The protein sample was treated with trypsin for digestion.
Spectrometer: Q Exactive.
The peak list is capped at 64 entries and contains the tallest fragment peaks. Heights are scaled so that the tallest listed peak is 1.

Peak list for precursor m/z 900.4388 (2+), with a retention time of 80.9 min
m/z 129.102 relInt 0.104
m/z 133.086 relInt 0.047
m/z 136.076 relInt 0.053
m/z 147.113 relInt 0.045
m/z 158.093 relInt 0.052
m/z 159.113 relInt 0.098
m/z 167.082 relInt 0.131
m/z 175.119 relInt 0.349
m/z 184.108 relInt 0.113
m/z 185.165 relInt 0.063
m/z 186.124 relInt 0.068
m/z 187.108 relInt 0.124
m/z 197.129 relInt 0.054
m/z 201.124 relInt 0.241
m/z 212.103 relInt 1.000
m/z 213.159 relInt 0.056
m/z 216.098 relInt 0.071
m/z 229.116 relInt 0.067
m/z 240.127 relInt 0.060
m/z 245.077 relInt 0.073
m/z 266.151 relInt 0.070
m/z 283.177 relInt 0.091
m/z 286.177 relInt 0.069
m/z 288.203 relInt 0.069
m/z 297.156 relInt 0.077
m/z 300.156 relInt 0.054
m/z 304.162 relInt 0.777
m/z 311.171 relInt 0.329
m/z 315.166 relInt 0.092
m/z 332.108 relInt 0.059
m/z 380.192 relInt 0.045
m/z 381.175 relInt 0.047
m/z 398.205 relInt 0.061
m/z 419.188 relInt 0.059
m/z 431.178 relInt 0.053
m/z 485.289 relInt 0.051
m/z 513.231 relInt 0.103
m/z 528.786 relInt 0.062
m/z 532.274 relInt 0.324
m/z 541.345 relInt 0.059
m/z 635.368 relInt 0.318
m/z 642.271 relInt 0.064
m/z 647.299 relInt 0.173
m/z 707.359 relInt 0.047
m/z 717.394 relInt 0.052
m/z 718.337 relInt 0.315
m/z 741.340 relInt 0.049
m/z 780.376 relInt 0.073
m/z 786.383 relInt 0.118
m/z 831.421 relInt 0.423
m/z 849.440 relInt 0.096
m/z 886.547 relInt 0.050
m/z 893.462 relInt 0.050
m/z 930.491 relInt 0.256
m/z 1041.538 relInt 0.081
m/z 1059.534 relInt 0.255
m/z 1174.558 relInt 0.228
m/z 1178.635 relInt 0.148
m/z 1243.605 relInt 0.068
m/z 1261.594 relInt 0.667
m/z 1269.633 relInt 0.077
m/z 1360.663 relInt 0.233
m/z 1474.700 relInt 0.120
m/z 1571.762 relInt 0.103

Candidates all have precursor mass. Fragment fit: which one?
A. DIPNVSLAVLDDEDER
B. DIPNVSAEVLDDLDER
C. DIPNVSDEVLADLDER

C, sequence DIPNVSDEVLADLDER. Totals of matched b and y ions: 10 for A, 12 for B and 17 for C.

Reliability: 99%
Identified fragments:
- internal PN, 212.10
- y2, 304.16
- y11, 1261.59
- y7, 831.42
- y1, 175.12
- internal PNV, 311.17
- y4, 532.27
- y6, 718.34
- y8, 930.49
- y9, 1059.53
- a2, 201.12
- y12, 1360.66
- y10, 1174.56
- y5, 647.30
- internal VS, 187.11
- y13, 1474.70
- y14++, 786.38
- internal PN-CO, 184.11
- y14, 1571.76
- internal PNVSD, 513.23
- internal VS-CO, 159.11
- internal DE, 245.08
- b2, 229.12
- internal PNVSDE, 642.27
- internal VL-CO, 185.17
- internal PNVS, 398.21
- internal SDE, 332.11
- y3, 419.19
- internal VL, 213.16
- internal LAD, 300.16
- internal VSDE, 431.18
- y1-NH3, 158.09
- b7, 741.34